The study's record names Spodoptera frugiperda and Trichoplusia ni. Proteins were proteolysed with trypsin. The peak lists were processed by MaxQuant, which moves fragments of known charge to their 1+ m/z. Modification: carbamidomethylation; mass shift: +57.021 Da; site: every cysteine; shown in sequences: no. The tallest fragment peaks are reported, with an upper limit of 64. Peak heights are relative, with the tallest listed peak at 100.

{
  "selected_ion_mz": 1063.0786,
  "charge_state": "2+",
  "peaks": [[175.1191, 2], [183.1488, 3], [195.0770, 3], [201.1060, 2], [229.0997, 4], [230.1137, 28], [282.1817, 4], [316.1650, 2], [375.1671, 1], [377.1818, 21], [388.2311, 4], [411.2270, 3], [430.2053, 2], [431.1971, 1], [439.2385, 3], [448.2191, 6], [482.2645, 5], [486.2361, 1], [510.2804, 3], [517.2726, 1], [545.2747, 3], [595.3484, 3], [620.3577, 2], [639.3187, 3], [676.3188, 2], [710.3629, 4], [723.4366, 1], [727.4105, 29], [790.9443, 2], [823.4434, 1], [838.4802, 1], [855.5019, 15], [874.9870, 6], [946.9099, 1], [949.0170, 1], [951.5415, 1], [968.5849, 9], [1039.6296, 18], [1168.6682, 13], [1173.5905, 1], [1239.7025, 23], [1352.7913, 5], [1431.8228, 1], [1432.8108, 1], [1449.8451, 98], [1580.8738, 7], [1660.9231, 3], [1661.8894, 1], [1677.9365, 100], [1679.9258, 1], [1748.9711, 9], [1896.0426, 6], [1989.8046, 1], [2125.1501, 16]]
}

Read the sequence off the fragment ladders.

Converting the precursor at m/z 1063.0786 (2+) to neutral mass gives 2124.143 Da.

y ladder, read from the C-terminal end, beginning with water plus a proton (19.018):
y1 175.1191: +156.1013 = R
y3 388.2311: +213.1120 = a gap that could be G + R, or N + V
y4 517.2726: +129.0415 = E
y6 727.4105: +210.1379 = a gap that could be L/I + P
y7 855.5019: +128.0914 = K
y8 968.5849: +113.0830 = L/I
y9 1039.6296: +71.0447 = A
y10 1168.6682: +129.0386 = E
y11 1239.7025: +71.0343 = A
y12 1352.7913: +113.0888 = L/I
y13 1449.8451: +97.0538 = P
y14 1580.8738: +131.0287 = M
y15 1677.9365: +97.0627 = P
y16 1748.9711: +71.0346 = A
y17 1896.0426: +147.0715 = F
From the final y ion to the whole peptide (MH+): 229.11 = a gap that could be Q + T

The b ladder begins at 1.007 (a proton) and is read from the N-terminus:
b2 230.1137: +229.1064 = a gap that could be Q + T
b3 377.1818: +147.0681 = F
b4 448.2191: +71.0373 = A
b5 545.2747: +97.0556 = P
b6 676.3188: +131.0441 = M

The steps fix {229.1064}FAPMPLAEALK{210.1379}E{213.1120}R, where a mass stands for residues that they leave open. Mass does not tell L from I, so L stands for either.

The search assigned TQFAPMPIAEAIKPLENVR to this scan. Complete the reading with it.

The gap of 229.1064 is TQ, calculated 229.106.
The gap of 210.1379 is PL, calculated 210.137.
The gap of 213.1120 is NV, calculated 213.111.
Peptide mass: 2124.140 Da (calculated).

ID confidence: confident
Peak labels:
175.1191 y1
388.2311 y3
517.2726 y4
727.4105 y6
855.5019 y7
968.5849 y8
1039.6296 y9
1168.6682 y10
1239.7025 y11
620.3577 y11 2+
1352.7913 y12
1449.8451 y13
1580.8738 y14
790.9443 y14 2+
1677.9365 y15
1748.9711 y16
874.9870 y16 2+
1896.0426 y17
230.1137 b2
377.1818 b3
448.2191 b4
545.2747 b5
676.3188 b6
838.4802 y7-NH3
1431.8228 y13-H2O
1432.8108 y13-NH3
1660.9231 y15-NH3
430.2053 b4-H2O
431.1971 b4-NH3
2125.1501 p
201.1060 PM-CO internal
229.0997 PM internal
282.1817 PIA internal
316.1650 FAP internal
411.2270 PIAE internal
439.2385 PMPI internal
482.2645 PIAEA internal
595.3484 PIAEAI internal
639.3187 PMPIAE internal